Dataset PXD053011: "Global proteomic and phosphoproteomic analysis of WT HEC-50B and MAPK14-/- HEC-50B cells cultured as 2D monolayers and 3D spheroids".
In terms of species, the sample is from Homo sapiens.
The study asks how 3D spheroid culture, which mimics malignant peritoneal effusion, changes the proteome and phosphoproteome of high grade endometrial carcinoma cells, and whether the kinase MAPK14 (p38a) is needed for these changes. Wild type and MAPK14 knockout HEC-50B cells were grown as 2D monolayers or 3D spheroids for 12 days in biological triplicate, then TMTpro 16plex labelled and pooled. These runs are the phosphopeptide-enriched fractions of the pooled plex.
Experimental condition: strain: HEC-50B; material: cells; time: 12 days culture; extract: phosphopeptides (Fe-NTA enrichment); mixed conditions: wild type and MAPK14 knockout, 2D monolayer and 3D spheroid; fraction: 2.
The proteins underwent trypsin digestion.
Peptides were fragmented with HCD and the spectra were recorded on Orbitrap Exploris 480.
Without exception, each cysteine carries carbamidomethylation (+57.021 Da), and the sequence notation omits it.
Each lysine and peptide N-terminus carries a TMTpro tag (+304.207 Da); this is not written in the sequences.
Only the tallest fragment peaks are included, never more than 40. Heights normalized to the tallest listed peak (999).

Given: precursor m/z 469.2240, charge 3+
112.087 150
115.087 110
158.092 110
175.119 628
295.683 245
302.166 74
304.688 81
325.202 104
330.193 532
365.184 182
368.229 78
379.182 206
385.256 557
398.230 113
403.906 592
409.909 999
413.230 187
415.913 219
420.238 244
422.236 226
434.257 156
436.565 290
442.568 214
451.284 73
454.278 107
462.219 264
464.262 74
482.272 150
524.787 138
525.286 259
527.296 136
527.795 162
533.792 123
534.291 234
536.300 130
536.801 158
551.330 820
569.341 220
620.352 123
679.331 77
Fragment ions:
y_1: 175.12
y_3: 385.26
b_1: 434.26
b_2^2: 295.68
b_3^2: 379.18
y_1-NH3: 158.09
y_3-NH3: 368.23
y_4-H3PO4: 454.28
y_5-H3PO4: 551.33
b_3-H3PO4^2: 330.19
b_5-H3PO4^2: 462.22
precursor-H3PO4^3: 436.57
imm(R-NH3): 112.09
ID: ERS[+79.9663]PS[+79.9663]PLR, probability 99%
Theoretical neutral mass: 1404.6488 Da | Share of listed intensity explained: 43% | Cleavages seen: 5 of 7 | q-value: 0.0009 | Protein match: Calcium-regulated heat-stable protein 1 (CARHSP1, Q9Y2V2) | Protein's organism: Homo sapiens | Order taken from the database: P4-S5, P6-L7